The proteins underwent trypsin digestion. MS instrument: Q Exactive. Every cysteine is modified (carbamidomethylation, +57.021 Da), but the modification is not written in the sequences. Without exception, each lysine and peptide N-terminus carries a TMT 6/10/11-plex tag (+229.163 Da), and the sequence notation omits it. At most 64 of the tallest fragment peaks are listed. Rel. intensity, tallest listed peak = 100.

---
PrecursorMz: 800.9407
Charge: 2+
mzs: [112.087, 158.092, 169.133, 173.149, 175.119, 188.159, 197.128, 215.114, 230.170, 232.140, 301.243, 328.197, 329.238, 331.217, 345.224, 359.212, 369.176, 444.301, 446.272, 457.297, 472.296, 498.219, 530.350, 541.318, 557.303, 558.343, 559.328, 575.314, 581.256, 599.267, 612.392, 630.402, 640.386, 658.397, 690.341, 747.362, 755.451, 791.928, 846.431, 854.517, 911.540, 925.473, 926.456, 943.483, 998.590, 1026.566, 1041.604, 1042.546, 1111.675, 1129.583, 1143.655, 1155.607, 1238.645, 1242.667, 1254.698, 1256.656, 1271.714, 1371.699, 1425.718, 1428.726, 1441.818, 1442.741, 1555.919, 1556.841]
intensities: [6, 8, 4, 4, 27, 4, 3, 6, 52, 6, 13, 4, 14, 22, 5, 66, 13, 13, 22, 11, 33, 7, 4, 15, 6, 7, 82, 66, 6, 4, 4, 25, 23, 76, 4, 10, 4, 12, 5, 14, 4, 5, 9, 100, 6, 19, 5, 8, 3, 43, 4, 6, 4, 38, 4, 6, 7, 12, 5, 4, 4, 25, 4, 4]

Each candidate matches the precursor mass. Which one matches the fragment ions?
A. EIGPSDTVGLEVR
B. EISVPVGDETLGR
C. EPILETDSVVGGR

B; EISVPVGDETLGR.

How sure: high
Fragment matches:
y1 175.119
y2 232.140
y3 345.224
y4 446.272
y5 575.314
y6 690.341
y7 747.362
y8 846.431
y9 943.483
y10 1042.546
y11 1129.583
y12 1242.667
b1 359.212
b2 472.296
b3 559.328
b4 658.397
b5 755.451
b6 854.517
b7 911.540
b8 1026.566
b9 1155.607
b10 1256.656
y1-NH3 158.092
y2-NH3 215.114
y3-NH3 328.197
y5-H2O 557.303
y9-H2O 925.473
y9-NH3 926.456
b3-H2O 541.318
b4-H2O 640.386
b10-H2O 1238.645
a1 331.217
a2 444.301
a4 630.402
p-H2O(2+) 791.928
int(VP-CO) 169.133
int(VP) 197.128
int(PVGD) 369.176
int(PVGDE) 498.219
int(PVGDET) 599.267
R-NH3 immonium 112.087
cleaved tag 230.170